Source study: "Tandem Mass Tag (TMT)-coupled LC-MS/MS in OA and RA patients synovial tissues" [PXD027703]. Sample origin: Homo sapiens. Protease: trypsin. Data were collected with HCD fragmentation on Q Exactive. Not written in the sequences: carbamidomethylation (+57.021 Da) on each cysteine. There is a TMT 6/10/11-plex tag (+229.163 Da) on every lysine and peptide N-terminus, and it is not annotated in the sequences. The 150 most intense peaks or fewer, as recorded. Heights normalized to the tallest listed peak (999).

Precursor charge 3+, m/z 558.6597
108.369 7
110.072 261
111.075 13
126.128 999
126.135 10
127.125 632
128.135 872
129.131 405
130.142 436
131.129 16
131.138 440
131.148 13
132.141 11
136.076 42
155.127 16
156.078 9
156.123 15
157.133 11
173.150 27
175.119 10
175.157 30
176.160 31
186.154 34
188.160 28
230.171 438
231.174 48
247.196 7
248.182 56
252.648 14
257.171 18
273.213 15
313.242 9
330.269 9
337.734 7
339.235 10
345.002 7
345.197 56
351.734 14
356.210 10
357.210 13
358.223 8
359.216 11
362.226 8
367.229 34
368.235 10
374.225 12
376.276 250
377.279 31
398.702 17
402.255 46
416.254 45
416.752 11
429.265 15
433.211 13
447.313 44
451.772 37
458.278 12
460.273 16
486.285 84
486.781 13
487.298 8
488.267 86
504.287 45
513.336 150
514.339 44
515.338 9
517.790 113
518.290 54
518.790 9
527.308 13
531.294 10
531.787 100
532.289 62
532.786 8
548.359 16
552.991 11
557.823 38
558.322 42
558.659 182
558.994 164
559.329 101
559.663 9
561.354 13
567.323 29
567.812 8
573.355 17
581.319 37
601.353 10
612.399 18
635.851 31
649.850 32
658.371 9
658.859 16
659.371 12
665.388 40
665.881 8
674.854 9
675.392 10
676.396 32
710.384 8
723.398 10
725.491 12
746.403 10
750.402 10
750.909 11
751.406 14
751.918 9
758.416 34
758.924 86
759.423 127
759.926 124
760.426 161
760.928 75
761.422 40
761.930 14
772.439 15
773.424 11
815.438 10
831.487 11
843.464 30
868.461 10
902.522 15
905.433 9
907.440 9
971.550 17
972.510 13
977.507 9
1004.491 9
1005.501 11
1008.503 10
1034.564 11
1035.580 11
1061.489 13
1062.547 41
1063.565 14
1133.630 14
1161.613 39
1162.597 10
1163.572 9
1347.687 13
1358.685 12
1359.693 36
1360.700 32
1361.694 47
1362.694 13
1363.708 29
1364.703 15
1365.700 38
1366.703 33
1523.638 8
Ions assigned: y1 = 376.276, y2 = 513.336, y2²⁺ = 257.171, y3 = 612.399, y4 = 772.439, y5 = 843.464, y6 = 972.510, y7²⁺ = 665.388, b1 = 345.197, b2²⁺ = 351.734, b3 = 831.487, b3²⁺ = 416.254, b4 = 902.522, b4²⁺ = 451.772, b5 = 1062.547, b5²⁺ = 531.787, b6 = 1161.613, b6²⁺ = 581.319, b7²⁺ = 649.850, a5 = 1034.564, parent-NH3³⁺ = 552.991, parent³⁺ = 558.659, imm. H = 110.072, intact tag = 230.171, reporter ion = 126.128, reporter ion = 126.135, reporter ion = 127.125, reporter ion = 128.135, reporter ion = 129.131, reporter ion = 130.142, reporter ion = 131.138, reporter ion = 131.148, imm. H 13C = 111.075, reporter ion 13C = 132.141, intact tag 13C = 231.174, y1 13C = 377.279, b3²⁺ 13C = 416.752, y2 13C = 514.339, y2 13C2 = 515.338, b5²⁺ 13C = 532.289, b5²⁺ 13C2 = 532.786, parent³⁺ 13C = 558.994, parent³⁺ 13C2 = 559.329, parent³⁺ 13C3 = 559.663
Best match: DKEACVHK [99%]
Modified residues: only the fixed ones
Molecular formula: C64[13C]12H127N16[15N]3O20S
Calculated monoisotopic mass: 1672.9539 Da
Precursor mass error: +2.0 ppm
Bond coverage: 7 of 7
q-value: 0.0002
Organism: Homo sapiens
Precursor neutral mass: 1672.957 Da
Order not shown by the fragments: none
Probably mixed in: SGNLTEDDKHNNAK/4 at m/z 558.31, with b2 = 374.225, y2 = 447.313, b3 = 488.267, y3 = 561.354, b4 = 601.353, b8 = 1061.489